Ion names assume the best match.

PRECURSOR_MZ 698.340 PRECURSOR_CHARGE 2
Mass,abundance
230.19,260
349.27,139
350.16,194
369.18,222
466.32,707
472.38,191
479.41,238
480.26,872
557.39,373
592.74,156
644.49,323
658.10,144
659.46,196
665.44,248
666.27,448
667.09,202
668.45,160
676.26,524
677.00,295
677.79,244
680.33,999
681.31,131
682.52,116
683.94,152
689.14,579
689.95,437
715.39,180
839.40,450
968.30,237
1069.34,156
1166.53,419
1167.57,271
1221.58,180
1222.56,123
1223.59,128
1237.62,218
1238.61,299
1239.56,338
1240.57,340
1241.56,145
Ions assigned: b3 at 557.39 | b4 at 644.49 | precursor-H2O^2 at 689.14 | b5 at 715.39 | y8 at 839.40 | y9 at 968.30 | y10 at 1069.34 | b10 at 1221.58 | b10 iso1 at 1222.56
Possible identities:
- [TMT6plex]-PTESASC[Carbamidomethyl]STAR: secure, 99%
Mods: a TMT 6/10/11-plex tag on the N-terminus and carbamidomethylation on C7 | Matched intensity: 22% | Bond coverage: 6 of 10 | Protein: WD repeat-containing protein 37 (WDR37, Q9Y2I8) | Protein positions: 2-12 | Species: Homo sapiens

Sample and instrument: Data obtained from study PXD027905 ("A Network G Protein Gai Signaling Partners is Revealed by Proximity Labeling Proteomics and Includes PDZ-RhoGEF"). Source organism: Homo sapiens. Protein cleavage by trypsin. Fragmentation was carried out by CID, with Orbitrap Fusion as the instrument. Low-resolution MS/MS; allow 0.5 m/z on fragment masses.